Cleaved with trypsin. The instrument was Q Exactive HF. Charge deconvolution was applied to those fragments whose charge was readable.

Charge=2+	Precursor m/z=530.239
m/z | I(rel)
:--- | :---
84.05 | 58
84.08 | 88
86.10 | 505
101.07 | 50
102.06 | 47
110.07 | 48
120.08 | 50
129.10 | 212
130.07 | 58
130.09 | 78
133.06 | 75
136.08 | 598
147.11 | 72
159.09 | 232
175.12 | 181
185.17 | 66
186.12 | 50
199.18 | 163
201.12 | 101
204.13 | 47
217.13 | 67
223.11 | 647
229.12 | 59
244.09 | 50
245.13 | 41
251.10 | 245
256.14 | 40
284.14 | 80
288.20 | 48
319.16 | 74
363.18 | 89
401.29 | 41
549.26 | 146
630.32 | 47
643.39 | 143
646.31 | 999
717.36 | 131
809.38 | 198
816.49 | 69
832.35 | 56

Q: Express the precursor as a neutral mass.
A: Applying (m/z − 1.00728) × 2 yields 1058.463 Da.

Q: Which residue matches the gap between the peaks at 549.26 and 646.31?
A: The gap equals 97.05 and corresponds to proline (P), which has a residue mass of 97.05.

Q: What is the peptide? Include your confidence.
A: SYYPWMGR
Chance of being right: 99%

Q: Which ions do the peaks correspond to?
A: 175.12 (y1) | 363.18 (y3) | 549.26 (y4) | 646.31 (y5) | 809.38 (y6) | 251.10 (b2) | 223.11 (a2) | 256.14 (int. PW-CO) | 284.14 (int. PW) | 136.08 (immonium Y) | 159.09 (immonium W)